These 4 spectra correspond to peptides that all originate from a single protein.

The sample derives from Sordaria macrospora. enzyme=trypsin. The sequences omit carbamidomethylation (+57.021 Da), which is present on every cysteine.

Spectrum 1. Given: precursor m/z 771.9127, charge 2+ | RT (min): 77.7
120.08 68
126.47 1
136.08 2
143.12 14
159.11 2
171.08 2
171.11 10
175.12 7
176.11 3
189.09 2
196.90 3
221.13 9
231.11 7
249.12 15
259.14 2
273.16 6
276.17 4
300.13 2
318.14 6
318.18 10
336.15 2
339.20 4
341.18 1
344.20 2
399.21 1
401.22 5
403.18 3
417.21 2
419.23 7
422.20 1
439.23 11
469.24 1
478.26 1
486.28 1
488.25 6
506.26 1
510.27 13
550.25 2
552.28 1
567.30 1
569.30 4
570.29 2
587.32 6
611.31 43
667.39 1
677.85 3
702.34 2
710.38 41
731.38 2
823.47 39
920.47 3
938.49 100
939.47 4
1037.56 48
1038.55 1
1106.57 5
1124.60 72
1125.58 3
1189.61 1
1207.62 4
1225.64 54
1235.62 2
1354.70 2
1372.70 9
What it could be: {"GLFTSVDLVTAYTR": "99%"}
Assigned peaks:
y8	938.49
y10	1124.60
Imm-F	120.08
y11	1225.64
y9	1037.56
y5	611.31
y6	710.38
y7	823.47
internal FT	249.12
a2	143.12
y4	510.27
y3	439.23
b3	318.18
b2	171.11
internal FT-CO	221.13
y12	1372.70
internal FT-H2O	231.11
y1	175.12
b4	419.23
b5-H2O	488.25
internal FTS-H2O	318.14
b6-H2O	587.32
b4-H2O	401.22
y2	276.17
internal TSVD	403.18
y12-H2O 2+	677.85
internal TS-H2O	171.08
internal TS	189.09
Imm-Y	136.08
y12-H2O	1354.70
internal FTS	336.15
y2-NH3	259.14
b7-H2O	702.34
y3-NH3	422.20
a5	478.26
b5	506.26

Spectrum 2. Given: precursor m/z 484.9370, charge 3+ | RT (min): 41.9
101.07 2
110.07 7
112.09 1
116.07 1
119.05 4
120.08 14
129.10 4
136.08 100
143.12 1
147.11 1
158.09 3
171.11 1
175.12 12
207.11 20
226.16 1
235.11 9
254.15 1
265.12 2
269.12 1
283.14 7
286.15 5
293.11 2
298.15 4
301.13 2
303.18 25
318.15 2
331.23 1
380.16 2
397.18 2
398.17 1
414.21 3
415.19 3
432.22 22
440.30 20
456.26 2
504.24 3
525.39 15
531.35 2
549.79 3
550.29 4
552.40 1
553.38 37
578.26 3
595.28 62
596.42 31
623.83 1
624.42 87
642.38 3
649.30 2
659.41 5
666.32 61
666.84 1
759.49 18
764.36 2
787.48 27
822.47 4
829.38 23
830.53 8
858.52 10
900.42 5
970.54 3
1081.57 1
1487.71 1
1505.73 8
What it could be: {"RLIGLAYAYEQR": "99%"}
Assigned peaks:
Imm-Y	136.08
b6	624.42
y4	595.28
y5	666.32
b5	553.38
a6	596.42
b7	787.48
y2	303.18
y6	829.38
y3	432.22
b4	440.30
internal AY-CO	207.11
a7	759.49
a5	525.39
y1	175.12
b8	858.52
internal AY	235.11
a8	830.53
y2-NH3	286.15
y7	900.42
y4 2+	298.15
y3-H2O	414.21
y6 2+	415.19
y1-NH3	158.09
y4-NH3	578.26
y5-NH3	649.30
internal YE	293.11
internal YE-CO	265.12
Imm-Q	101.07
internal IG	171.11
internal IG-CO	143.12
Imm-R-NH3	112.09
internal YAY	398.17

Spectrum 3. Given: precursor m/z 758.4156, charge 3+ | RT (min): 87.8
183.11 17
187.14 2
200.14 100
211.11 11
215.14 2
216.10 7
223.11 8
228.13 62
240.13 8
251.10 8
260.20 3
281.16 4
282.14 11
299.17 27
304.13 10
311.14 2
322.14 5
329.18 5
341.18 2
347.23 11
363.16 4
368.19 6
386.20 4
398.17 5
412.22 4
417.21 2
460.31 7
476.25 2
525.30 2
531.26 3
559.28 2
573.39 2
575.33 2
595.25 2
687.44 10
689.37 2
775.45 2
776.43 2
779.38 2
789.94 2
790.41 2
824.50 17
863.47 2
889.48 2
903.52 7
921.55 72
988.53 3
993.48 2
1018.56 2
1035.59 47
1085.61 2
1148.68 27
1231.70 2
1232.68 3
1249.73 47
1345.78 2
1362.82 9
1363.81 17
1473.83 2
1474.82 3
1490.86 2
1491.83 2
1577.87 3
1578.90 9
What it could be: {"NLASYFSQLTINPHNILSLK": "99%"}
Assigned peaks:
a2	200.14
y8	921.55
b2	228.13
y9	1035.59
y11	1249.73
y10	1148.68
b3	299.17
y7	824.50
y3	347.23
b3-NH3	282.14
b2-NH3	211.11
internal ASY-H2O	304.13
y6	687.44
y12	1362.82
internal SY	251.10
internal SY-CO	223.11
internal SQ	216.10
y4	460.31
b4-H2O	368.19
internal SYF	398.17
internal SQL	329.18
internal ASY	322.14
b3-H2O	281.16
internal FSQ	363.16
b4	386.20
b5-H2O	531.26
y2	260.20
y11-NH3	1232.68
y12-NH3	1345.78
y9-NH3	1018.56
internal LT-CO	187.14
internal PHNIL	575.33
internal YF	311.14
internal FSQL	476.25
internal LT	215.14
y13-NH3	1473.83
y13	1490.86
y11-H2O	1231.70
y5	573.39

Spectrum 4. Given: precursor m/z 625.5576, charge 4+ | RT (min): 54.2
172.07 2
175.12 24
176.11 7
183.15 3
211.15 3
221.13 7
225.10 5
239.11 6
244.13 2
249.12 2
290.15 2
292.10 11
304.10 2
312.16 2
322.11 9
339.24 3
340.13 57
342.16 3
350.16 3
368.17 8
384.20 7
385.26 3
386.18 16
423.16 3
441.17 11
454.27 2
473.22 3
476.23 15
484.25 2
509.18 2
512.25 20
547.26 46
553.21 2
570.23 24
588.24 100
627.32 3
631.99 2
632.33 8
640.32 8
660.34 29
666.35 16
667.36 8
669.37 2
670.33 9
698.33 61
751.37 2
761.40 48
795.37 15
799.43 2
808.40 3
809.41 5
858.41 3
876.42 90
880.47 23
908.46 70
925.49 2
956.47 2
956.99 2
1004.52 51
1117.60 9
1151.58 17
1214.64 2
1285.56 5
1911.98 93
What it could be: {"FTHSDPREEWPLKDTLAWDR": "98%"}
Assigned peaks:
b5	588.24
y15	1911.98
y7	876.42
internal PREEW	698.33
internal HSD	340.13
y8	1004.52
y6	761.40
y4	547.26
y5	660.34
y1	175.12
b5-H2O	570.23
internal PREE	512.25
b3	386.18
y3	476.23
internal THSD	441.17
internal HSD-H2O	322.11
y9	1117.60
b3-H2O	368.17
a2	221.13
internal TH	239.11
b10	1285.56
internal HS	225.10
internal PL-CO	183.15
b4	473.22
y7-H2O	858.41
internal PL	211.15
internal PLK	339.24
internal KD	244.13
internal PLKD	454.27
y2	290.15
b2	249.12

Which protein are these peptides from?
Amidase domain-containing protein (SMACR_00502, A0A8S9A442).

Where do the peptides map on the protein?
GLFTSVDLVTAYTR (59-72), NLASYFSQLTINPHNILSLK (379-398), FTHSDPREEWPLKDTLAWDR (403-422), RLIGLAYAYEQR (526-537).

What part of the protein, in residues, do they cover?
66 of the 582 residues, or 11%.